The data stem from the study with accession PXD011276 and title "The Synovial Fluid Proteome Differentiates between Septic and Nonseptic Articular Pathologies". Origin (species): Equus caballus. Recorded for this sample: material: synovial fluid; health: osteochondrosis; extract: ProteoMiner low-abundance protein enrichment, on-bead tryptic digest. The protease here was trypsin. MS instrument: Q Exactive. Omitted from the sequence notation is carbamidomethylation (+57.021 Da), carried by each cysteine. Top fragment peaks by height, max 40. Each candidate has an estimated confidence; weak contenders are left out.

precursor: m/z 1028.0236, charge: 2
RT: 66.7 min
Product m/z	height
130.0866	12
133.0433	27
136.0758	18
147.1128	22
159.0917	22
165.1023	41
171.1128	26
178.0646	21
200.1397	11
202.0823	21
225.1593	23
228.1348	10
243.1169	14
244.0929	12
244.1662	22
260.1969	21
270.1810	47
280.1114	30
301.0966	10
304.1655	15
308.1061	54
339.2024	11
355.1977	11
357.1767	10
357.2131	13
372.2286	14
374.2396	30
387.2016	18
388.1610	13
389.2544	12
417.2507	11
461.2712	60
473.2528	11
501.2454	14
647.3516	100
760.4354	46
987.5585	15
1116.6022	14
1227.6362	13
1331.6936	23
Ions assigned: 130.0866 y1-NH3+; 133.0433 Imm-C(cam); 147.1128 y1+; 159.0917 Imm-W; 171.1128 b2+; 200.1397 int. NI-CO; 202.0823 int. SN; 228.1348 int. NI; 244.0929 int. EN; 260.1969 y2+; 270.1810 b3+; 280.1114 int. FC-CO; 304.1655 int. GVF; 308.1061 int. FC; 357.1767 int. ENI; 357.2131 y3-NH3+; 374.2396 y3+; 387.2016 int. IWS; 388.1610 int. WSN; 389.2544 a4+; 417.2507 b4+; 461.2712 y4+; 501.2454 int. IWSN; 647.3516 y5+; 760.4354 y6+; 987.5585 y8+; 1116.6022 y9+; 1227.6362 y10-NH3+; 1331.6936 y11+
First choice: LGVFCFSQENIIWSNLK
Posterior probability: 0.99
Alternatives: n/a
Molecular formula: C95H143N23O26S
Calculated monoisotopic mass: 2054.0295 Da
Intensity explained: 79%
Bond coverage: 12 of 16
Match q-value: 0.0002
Protein match: Thrombospondin-4 (THBS4, F7E0P3)